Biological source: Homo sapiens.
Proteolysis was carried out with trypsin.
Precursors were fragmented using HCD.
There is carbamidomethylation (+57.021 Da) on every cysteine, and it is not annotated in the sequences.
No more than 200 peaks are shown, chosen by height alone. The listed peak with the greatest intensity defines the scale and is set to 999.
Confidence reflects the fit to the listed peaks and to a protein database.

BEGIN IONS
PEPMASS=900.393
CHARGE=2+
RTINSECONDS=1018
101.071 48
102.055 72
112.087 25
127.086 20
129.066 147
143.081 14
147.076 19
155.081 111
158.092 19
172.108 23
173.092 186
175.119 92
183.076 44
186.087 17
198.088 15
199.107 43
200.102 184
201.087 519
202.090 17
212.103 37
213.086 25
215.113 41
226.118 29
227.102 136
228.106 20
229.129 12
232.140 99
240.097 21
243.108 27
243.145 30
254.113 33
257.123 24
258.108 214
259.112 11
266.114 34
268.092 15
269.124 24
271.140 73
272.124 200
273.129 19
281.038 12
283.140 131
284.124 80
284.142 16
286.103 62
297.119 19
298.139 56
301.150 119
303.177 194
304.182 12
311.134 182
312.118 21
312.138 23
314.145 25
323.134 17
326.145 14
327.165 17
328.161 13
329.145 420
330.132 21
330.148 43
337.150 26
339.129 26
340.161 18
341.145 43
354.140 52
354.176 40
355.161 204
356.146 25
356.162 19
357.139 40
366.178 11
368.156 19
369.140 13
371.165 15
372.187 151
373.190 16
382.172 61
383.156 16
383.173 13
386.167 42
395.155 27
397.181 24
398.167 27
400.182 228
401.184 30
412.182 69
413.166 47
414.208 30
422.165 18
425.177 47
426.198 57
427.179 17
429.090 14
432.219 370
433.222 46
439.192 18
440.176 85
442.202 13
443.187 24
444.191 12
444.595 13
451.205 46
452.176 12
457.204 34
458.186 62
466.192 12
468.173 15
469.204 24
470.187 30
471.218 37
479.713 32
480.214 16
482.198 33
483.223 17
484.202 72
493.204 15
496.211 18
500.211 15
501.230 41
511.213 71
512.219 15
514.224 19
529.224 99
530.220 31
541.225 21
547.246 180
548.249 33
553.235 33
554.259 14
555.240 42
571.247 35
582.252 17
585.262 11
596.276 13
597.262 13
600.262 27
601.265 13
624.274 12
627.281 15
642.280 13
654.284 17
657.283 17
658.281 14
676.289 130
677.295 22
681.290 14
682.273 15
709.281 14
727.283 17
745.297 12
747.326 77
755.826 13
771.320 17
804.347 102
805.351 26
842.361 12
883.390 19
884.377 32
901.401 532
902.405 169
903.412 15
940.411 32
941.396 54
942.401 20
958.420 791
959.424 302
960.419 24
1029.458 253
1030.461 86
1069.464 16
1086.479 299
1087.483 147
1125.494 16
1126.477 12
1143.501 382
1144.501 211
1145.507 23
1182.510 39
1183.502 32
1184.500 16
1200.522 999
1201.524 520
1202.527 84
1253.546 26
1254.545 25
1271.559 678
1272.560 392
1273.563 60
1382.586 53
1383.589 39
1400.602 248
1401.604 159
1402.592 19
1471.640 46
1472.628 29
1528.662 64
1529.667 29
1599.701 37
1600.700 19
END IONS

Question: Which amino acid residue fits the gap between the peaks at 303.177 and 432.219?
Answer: The gap equals 129.042 and corresponds to glutamate (E), which has a residue mass of 129.043.

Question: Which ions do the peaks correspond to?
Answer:
int(AG-CO)	101.071
imm E	102.055
imm R-NH3	112.087
int(GP-CO)	127.086
int(AG)	129.066
int(GP)	155.081
y1-NH3	158.092
a2	173.092
y1	175.119
b2-H2O	183.076
int(AGG)	186.087
int(AGA)	200.102
b2	201.087
b2 13C	202.090
int(GPG)	212.103
y2-NH3	215.113
int(AGP)	226.118
y2	232.140
int(EAG-H2O)	240.097
int(AGGG)	243.108
b3-H2O	254.113
int(EAG)	258.108
int(EAG) 13C	259.112
b3	272.124
b3 13C	273.129
int(GAGP)	283.140
int(GAGP) 13C	284.142
a4	301.150
y3	303.177
y3 13C	304.182
b4-H2O	311.134
b4-H2O 13C	312.138
b4	329.145
b4 13C	330.148
int(PGAE)	355.161
int(PGAE) 13C	356.162
a5	372.187
a5 13C	373.190
b5-H2O	382.172
b5-H2O 13C	383.173
b5	400.182
b5 13C	401.184
y4-H2O	414.208
y4	432.219
y4 13C	433.222
int(PGAED)	470.187
y10(2+)	479.713
y10(2+) 13C	480.214
a6	501.230
b6-H2O	511.213
b6-H2O 13C	512.219
b6	529.224
y5-NH3	530.220
y5	547.246
y5 13C	548.249
b7-H2O	582.252
b7	600.262
b7 13C	601.265
y15-H2O(2+)	627.281
b8	657.283
b8 13C	658.281
y6	676.289
y6 13C	677.295
y7	747.326
y18-H2O(2+)	755.826
b10	771.320
y8	804.347
y8 13C	805.351
b11	842.361
y9-H2O	883.390
y9-NH3	884.377
y10-H2O	940.411
y10-NH3	941.396
y10-NH3 13C	942.401
y10	958.420
y10 13C	959.424
y10 13C2	960.419
y11	1029.458
y11 13C	1030.461
y12	1086.479
y12 13C	1087.483
y13-H2O	1125.494
y13-NH3	1126.477
y13	1143.501
y13 13C	1144.501
y13 13C2	1145.507
y14-H2O	1182.510
y14	1200.522
y14 13C	1201.524
y14 13C2	1202.527
b16	1253.546
b16 13C	1254.545
y15	1271.559
y15 13C	1272.560
y15 13C2	1273.563
y16-H2O	1382.586
y16-H2O 13C	1383.589
y16	1400.602
y16 13C	1401.604
y17	1471.640
y18	1528.662
y18 13C	1529.667
y19	1599.701
y19 13C	1600.700

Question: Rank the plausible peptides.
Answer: AEAGAEAGGGAGPGAEDEAGR
Assignment confidence: 99%

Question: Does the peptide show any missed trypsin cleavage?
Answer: No.

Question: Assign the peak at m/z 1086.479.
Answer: That peak, m/z 1086.479, is y12: the last 12 residues (GAGPGAEDEAGR), charge 1+.